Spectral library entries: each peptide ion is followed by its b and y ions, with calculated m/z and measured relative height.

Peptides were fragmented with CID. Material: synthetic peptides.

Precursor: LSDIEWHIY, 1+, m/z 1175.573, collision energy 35
432.224:0.070 [y3] 618.303:0.060 [y4] 744.356:0.030 [b6] 747.346:0.020 [y5] 860.430:0.050 [y6]
881.415:0.530 [b7] 975.457:0.020 [y7] 994.499:1.000 [b8]

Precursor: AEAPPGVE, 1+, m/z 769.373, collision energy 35
369.177:0.010 [b4] 401.203:0.050 [y4] 498.256:1.000 [y5] 523.251:0.030 [b6] 569.293:0.250 [y6]
622.320:0.510 [b7]

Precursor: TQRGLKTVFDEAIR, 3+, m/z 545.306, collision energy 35
175.119:0.040 [y1] 230.114:0.020 [b2] 288.203:0.030 [y2] 302.158:0.010 [y5^2] 342.711:0.150 [b6^2]
359.240:0.100 [y3] 375.693:0.260 [y6^2] 386.215:0.040 [b3] 393.235:0.260 [b7^2] 425.227:0.050 [y7^2]
442.769:0.190 [b8^2] 443.236:0.130 [b4] 475.751:0.020 [y8^2] 488.283:0.330 [y4] 516.303:0.080 [b9^2]
556.320:0.260 [b5] 573.817:0.190 [b10^2] 603.310:0.420 [y5] 624.851:0.020 [y11^2] 638.338:0.030 [b11^2]
673.857:0.030 [b12^2] 684.415:0.690 [b6] 702.902:0.030 [y12^2] 730.399:0.040 [b13^2] 750.378:1.000 [y6]
766.931:0.040 [y13^2] 785.463:0.030 [b7] 849.446:0.260 [y7] 884.531:0.020 [b8] 950.494:0.130 [y8]

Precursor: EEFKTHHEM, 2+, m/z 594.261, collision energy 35
259.092:0.082 [b2] 277.113:0.027 [y4^2] 279.101:0.055 [y2] 391.684:0.041 [y6^2] 406.161:0.041 [b3]
416.160:0.479 [y3] 455.214:0.110 [b7^2] 465.219:0.740 [y7^2] 519.736:1.000 [b8^2] 529.740:0.164 [y8^2]
534.256:0.027 [b4] 553.219:0.219 [y4] 635.304:0.041 [b5] 654.266:0.370 [y5] 772.362:0.192 [b6]
782.361:0.164 [y6] 909.421:0.192 [b7] 929.430:0.219 [y7] 1038.464:0.041 [b8]

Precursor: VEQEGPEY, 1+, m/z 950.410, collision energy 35
357.177:0.040 [b3] 408.177:0.340 [y3] 465.198:0.480 [y4] 486.219:0.140 [b4] 543.241:0.300 [b5]
594.241:0.400 [y5] 640.294:0.040 [b6] 722.299:0.850 [y6] 769.336:1.000 [b7] 851.342:0.030 [y7]

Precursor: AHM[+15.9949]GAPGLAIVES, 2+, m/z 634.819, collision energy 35
209.103:0.020 [b2] 235.092:0.070 [y2] 334.161:0.120 [y3] 356.139:0.030 [b3] 376.181:0.020 [b8^2]
411.700:0.090 [b9^2] 413.160:0.070 [b4] 447.245:0.070 [y4] 468.242:0.620 [b10^2] 484.197:0.370 [b5]
518.282:1.000 [y5] 581.250:0.110 [b6] 582.298:0.990 [b12^2] 599.300:0.120 [y12^2] 688.388:0.050 [y7]
751.356:0.230 [b8] 785.440:0.390 [y8] 822.393:0.270 [b9] 856.477:0.040 [y9] 913.499:0.020 [y10]
935.477:0.640 [b10] 1034.545:0.420 [b11] 1060.534:0.010 [y11]

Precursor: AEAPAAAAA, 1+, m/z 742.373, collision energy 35
440.214:0.030 [b5] 471.256:0.410 [y6] 511.251:0.200 [b6] 542.293:0.140 [y7] 582.288:0.620 [b7]
653.325:1.000 [b8]

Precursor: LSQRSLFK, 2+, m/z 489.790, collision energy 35
147.113:0.130 [y1] 201.123:0.060 [b2] 286.661:0.010 [b5^2] 294.181:0.270 [y2] 329.182:0.080 [b3]
343.203:0.020 [b6^2] 389.732:0.160 [y6^2] 407.265:0.060 [y3] 416.737:0.020 [b7^2] 433.248:0.530 [y7^2]
485.283:0.010 [b4] 494.297:0.020 [y4] 572.315:0.070 [b5] 650.398:0.090 [y5] 685.399:0.560 [b6]
778.457:0.150 [y6] 832.468:1.000 [b7] 865.489:0.080 [y7]

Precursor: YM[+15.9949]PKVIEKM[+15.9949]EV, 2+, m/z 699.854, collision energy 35
247.129:0.030 [y2] 311.106:0.300 [b2] 394.164:0.150 [y3] 439.228:0.020 [b7^2] 496.278:0.040 [y8^2]
503.276:0.020 [b8^2] 522.259:0.170 [y4] 536.254:0.110 [b4] 544.805:0.630 [y9^2] 576.793:0.140 [b9^2]
618.322:0.130 [y10^2] 635.322:0.510 [b5] 641.315:0.620 [b10^2] 651.302:0.270 [y5] 748.406:0.120 [b6]
764.386:0.190 [y6] 863.454:0.180 [y7] 877.449:0.150 [b7] 991.549:0.030 [y8] 1005.544:0.280 [b8]
1088.602:1.000 [y9]

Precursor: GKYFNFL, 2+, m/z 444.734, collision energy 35
132.102:0.150 [y1] 186.124:0.250 [b2] 279.170:0.950 [y2] 305.653:0.020 [b5^2] 349.187:0.090 [b3]
379.187:0.370 [b6^2] 393.213:0.550 [y3] 416.224:0.180 [y6^2] 496.255:0.730 [b4] 540.282:0.100 [y4]
610.298:0.340 [b5] 703.345:0.430 [y5] 757.367:1.000 [b6]

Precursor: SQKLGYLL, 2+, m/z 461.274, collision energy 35
132.102:0.050 [y1] 216.098:0.390 [b2] 229.142:0.120 [b4^2] 245.186:0.240 [y2] 339.184:0.050 [b6^2]
344.193:0.130 [b3] 395.727:0.500 [b7^2] 408.249:0.080 [y3] 417.758:0.120 [y7^2] 457.277:0.030 [b4]
514.298:0.100 [b5] 578.355:0.180 [y5] 677.362:0.360 [b6] 706.450:1.000 [y6] 790.446:0.650 [b7]

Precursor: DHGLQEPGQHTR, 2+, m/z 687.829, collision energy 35
253.093:0.130 [b2] 276.167:0.030 [y2] 310.115:0.100 [b3] 413.226:0.040 [y3] 423.199:0.100 [b4]
533.275:0.040 [y9^2] 541.284:0.020 [y4] 551.257:0.120 [b5] 561.786:0.140 [y10^2] 598.306:0.030 [y5]
600.773:0.010 [b11^2] 630.316:1.000 [y11^2] 680.300:0.520 [b6] 695.358:0.470 [y6] 824.401:0.210 [y7]
952.460:0.180 [y8] 962.433:0.020 [b9] 1065.544:0.060 [y9] 1099.492:0.030 [b10] 1122.565:0.240 [y10]
1200.539:0.020 [b11]